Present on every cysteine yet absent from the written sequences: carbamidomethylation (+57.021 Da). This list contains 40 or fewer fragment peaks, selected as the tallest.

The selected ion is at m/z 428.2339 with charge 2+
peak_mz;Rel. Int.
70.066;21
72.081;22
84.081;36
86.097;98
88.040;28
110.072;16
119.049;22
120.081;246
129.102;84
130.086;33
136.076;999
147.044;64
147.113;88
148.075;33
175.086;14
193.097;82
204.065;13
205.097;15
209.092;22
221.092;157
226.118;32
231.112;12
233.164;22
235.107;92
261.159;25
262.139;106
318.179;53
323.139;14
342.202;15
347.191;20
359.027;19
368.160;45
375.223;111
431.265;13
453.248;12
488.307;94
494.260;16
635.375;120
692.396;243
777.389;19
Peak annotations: 136.076 immonium Y, 120.081 immonium F, 692.396 y6, 221.092 b2, 635.375 y5, 375.223 y3, 262.139 y2, 86.097 immonium L/I, 488.307 y4, 147.113 y1, 129.102 y1-H2O, 193.097 a2, 318.179 int GFL, 368.160 b3, 84.081 immonium K-NH3, 130.086 y1-NH3, 88.040 immonium D, 261.159 int FL, 233.164 int FL-CO, 342.202 int LLD, 205.097 int GF, 431.265 int GFLL
Top candidate: YGFLLDK (0.99)
Modifications: none | Calculated mass: 854.4538 Da | Explained intensity: 85% | Stretches of unproven order: none

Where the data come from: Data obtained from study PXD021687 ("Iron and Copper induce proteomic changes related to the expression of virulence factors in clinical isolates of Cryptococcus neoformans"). The origin of the sample is Cryptococcus neoformans VNI. Digest: trypsin. Run on Q Exactive HF.